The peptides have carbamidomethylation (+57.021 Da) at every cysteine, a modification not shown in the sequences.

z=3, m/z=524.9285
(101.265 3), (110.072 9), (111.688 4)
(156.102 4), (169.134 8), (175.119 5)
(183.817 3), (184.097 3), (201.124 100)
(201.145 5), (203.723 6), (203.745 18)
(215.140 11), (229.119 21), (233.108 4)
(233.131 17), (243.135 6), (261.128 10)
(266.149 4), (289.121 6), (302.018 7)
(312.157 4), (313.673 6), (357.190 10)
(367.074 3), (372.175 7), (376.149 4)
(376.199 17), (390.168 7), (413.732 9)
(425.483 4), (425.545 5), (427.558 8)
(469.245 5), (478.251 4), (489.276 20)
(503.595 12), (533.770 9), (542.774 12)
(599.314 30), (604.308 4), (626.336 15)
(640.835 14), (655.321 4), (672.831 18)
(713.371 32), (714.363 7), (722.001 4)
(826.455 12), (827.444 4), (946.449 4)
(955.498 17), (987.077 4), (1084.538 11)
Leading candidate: DIM[Oxidation]LEELSHLSNR, probability 99%
Mods: oxidation on M3 | Elemental formula: C65H109N19O24S | Precursor error: +1.5 ppm | Bonds covered: 10 of 12 | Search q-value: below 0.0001 | From protein: Myozenin-2 (MYOZ2, Q9NPC6) | Order taken from the database: D1-I2, S11-N12
Peak identities:
(101.265 3) = unknown, (110.072 9) = Imm-H, (111.688 4) = unknown
(156.102 4) = unknown, (169.134 8) = unknown, (175.119 5) = y1
(183.817 3) = unknown, (184.097 3) = unknown, (201.124 100) = a2
(201.145 5) = unknown, (203.723 6) = unknown, (203.745 18) = unknown
(215.140 11) = internal LE-CO, (229.119 21) = b2, (233.108 4) = unknown
(233.131 17) = internal IM[Oxidation]-CO, (243.135 6) = internal LE, (261.128 10) = internal IM[Oxidation]
(266.149 4) = unknown, (289.121 6) = unknown, (302.018 7) = unknown
(312.157 4) = b3-CH4SO, (313.673 6) = y5^2+, (357.190 10) = y6^2+
(367.074 3) = unknown, (372.175 7) = internal LEE, (376.149 4) = b3
(376.199 17) = y3, (390.168 7) = internal M[Oxidation]LE, (413.732 9) = y7^2+
(425.483 4) = unknown, (425.545 5) = unknown, (427.558 8) = unknown
(469.245 5) = y8-H2O^2+, (478.251 4) = y8^2+, (489.276 20) = y4
(503.595 12) = precursor-CH4SO^3+, (533.770 9) = y9-H2O^2+, (542.774 12) = y9^2+
(599.314 30) = y10^2+, (604.308 4) = unknown, (626.336 15) = y5
(640.835 14) = y11-CH4SO^2+, (655.321 4) = unknown, (672.831 18) = y11^2+
(713.371 32) = y6, (714.363 7) = unknown, (722.001 4) = unknown
(826.455 12) = y7, (827.444 4) = unknown, (946.449 4) = unknown
(955.498 17) = y8, (987.077 4) = unknown, (1084.538 11) = y9

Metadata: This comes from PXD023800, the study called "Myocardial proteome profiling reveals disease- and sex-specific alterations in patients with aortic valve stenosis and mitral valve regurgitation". Sample source (organism): Homo sapiens. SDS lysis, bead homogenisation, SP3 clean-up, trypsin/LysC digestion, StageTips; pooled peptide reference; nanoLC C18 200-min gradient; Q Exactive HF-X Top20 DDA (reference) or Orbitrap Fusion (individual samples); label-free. Conditions of this sample: run type: pooled QC; method: Q Exactive HF-X, label-free data-dependent acquisition, unfractionated. Digested with trypsin. For these spectra the fragmentation method was HCD.